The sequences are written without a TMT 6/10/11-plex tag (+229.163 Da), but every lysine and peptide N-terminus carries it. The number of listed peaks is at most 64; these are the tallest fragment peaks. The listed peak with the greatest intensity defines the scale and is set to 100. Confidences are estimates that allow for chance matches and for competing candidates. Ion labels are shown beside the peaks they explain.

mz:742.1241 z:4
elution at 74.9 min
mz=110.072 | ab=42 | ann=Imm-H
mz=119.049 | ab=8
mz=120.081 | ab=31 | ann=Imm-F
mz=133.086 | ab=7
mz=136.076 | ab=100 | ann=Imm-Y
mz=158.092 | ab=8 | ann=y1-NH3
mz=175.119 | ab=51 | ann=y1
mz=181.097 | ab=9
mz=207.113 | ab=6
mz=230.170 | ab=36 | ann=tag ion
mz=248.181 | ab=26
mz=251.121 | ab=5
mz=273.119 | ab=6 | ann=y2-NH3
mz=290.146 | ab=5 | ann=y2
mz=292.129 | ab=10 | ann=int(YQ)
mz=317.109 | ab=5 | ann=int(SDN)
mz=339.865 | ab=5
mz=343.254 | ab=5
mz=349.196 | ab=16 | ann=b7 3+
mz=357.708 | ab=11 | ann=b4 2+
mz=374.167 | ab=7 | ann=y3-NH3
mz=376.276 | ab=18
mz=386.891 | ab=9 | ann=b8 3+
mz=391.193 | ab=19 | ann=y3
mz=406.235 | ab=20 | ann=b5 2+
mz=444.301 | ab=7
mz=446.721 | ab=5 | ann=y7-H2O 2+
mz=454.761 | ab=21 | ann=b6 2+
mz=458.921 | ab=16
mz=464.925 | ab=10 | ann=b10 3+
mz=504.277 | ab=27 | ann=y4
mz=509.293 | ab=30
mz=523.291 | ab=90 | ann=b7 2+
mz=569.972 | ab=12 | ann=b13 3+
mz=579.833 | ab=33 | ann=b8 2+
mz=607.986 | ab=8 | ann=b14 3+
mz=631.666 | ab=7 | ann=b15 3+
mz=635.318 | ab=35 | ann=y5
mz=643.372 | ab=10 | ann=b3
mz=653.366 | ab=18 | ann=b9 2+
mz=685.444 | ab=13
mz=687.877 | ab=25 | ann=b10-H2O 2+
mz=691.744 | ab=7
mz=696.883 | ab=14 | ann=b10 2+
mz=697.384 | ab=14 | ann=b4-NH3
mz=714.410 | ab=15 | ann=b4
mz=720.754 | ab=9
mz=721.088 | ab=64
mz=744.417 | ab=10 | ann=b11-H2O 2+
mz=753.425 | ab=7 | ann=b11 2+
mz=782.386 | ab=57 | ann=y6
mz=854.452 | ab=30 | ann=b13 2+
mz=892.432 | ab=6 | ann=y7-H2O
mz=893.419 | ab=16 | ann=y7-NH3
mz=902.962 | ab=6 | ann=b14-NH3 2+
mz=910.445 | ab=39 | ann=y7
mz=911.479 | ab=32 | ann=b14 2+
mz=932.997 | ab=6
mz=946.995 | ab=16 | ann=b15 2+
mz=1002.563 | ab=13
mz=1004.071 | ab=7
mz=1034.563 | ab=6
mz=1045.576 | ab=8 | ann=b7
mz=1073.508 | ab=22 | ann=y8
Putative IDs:
1) RQEAPPHIFSISDNAYQFMLTDR [firm]
Matched intensity: 78%
Bonds covered: 19 of 22
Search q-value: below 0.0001
Measured neutral mass: 2964.467 Da

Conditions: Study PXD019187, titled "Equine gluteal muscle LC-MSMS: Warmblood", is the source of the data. The analysed material came from Equus caballus. Sample conditions: strain: Warmblood; material: gluteus medius muscle; mixed groups: myofibrillar myopathy and control horses in one TMT10 set; extract: RIPA buffer protein extract, tryptic peptides. Digestion was done with trypsin. The measurements were made on Q Exactive HF.